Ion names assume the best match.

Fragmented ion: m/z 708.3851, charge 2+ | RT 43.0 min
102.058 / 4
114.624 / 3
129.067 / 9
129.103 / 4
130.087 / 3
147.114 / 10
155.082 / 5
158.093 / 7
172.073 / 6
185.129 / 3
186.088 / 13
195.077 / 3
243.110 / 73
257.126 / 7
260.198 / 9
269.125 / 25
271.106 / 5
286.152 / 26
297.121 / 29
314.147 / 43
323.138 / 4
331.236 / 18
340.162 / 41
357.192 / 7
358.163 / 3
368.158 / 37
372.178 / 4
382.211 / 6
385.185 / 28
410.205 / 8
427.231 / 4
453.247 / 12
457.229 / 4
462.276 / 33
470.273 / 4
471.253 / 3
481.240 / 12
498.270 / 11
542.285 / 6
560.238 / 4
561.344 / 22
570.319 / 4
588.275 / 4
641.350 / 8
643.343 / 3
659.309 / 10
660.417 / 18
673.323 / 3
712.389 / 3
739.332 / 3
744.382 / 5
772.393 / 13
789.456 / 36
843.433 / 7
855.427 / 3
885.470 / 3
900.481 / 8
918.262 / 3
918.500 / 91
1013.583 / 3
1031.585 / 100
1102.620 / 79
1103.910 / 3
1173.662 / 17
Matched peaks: 147.11 y1; 260.20 y2; 331.24 y3; 462.28 y4; 561.34 y5; 660.42 y6; 789.46 y7; 918.50 y8; 1031.59 y9; 1102.62 y10; 1173.66 y11; 129.07 b2; 243.11 b3; 314.15 b4; 385.19 b5; 498.27 b6; 855.43 b9; 129.10 y1-H2O; 130.09 y1-NH3; 900.48 y8-H2O; 1013.58 y9-H2O; 297.12 b4-NH3; 368.16 b5-NH3; 481.24 b6-NH3; 739.33 b8-NH3; 286.15 a4; 357.19 a5; 470.27 a6; 158.09 int NA-CO; 172.07 int GN; 185.13 int AL; 186.09 int NA; 257.13 int NAA; 358.16 int EEV; 372.18 int LEE; 457.23 int EEVV
Call: AGNAALEEVVMALK (confidence 99%)
Chemical formula: C61H106N16O20S
Precursor mass error: +4.7 ppm
Matched intensity: 79%
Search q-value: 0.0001
Observed mass: 1414.756 Da

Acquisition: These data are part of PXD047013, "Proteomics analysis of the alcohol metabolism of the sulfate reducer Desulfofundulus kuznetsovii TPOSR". Organism: Desulfofundulus sp. TPOSR. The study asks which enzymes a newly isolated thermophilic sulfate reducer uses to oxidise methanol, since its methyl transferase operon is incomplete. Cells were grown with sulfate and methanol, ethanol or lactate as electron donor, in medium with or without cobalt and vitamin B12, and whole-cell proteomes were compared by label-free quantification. Sample conditions: strain: TPOSR (DSM 110707); genome: GCF_011393055.1; material: cells; treatment: lactate (20 mM) as electron donor; time: mid-exponential phase. Proteolysis was carried out with trypsin. Data were collected with HCD fragmentation on Orbitrap Exploris 480.